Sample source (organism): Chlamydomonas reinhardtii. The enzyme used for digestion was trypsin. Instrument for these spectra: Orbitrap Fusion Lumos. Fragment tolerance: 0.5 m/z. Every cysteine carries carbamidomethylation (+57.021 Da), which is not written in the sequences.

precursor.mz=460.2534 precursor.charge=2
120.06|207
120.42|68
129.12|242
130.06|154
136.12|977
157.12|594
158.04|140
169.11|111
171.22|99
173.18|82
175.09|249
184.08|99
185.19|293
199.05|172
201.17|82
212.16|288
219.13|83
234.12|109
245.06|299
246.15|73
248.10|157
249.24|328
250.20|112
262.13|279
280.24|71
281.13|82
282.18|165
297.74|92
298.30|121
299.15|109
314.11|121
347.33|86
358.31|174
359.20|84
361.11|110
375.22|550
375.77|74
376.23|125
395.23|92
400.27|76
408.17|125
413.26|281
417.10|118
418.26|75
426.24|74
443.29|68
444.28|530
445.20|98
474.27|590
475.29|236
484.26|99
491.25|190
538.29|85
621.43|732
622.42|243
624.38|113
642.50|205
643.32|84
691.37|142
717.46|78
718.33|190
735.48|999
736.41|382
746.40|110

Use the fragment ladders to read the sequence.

At charge 2+, a precursor m/z of 460.2534 gives a neutral mass of 918.492 Da.

y ladder (C-terminus first), start = water + proton (19.018):
y1 175.09: +156.07 = R
y2 262.13: +87.04 = S
y3 375.22: +113.09 = L/I
y4 474.27: +99.05 = V
y5 621.43: +147.16 = F
y6 735.48: +114.05 = N
Whole peptide (MH+) minus the last y ion: 184.02 = perhaps A + L/I, or P + S (order unknown)

Here is the b series, read from the N-terminus and starting from a proton (1.007):
b2 185.19: +184.18 = perhaps A + L/I, or P + S (order unknown)
b3 299.15: +113.96 = N

From these steps alone: (184.18 Da)NFVLSR. Each L may be isoleucine.

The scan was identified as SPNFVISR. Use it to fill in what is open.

SP weighs 184.085, for the gap of 184.18.
Peptide mass: 918.492 Da (calculated).

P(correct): 0.99
Interpreted peaks: 175.09 -> y1 +R; 262.13 -> y2 +S; 375.22 -> y3 +I; 474.27 -> y4 +V; 621.43 -> y5 +F; 735.48 -> y6 +N; 185.19 -> b2 +SP; 299.15 -> b3 +N; 718.33 -> y6-NH3; 281.13 -> b3-H2O; 282.18 -> b3-NH3; 157.12 -> a2; 120.06 -> imm F; 475.29 -> y4 isotope; 622.42 -> y5 isotope; 736.41 -> y6 isotope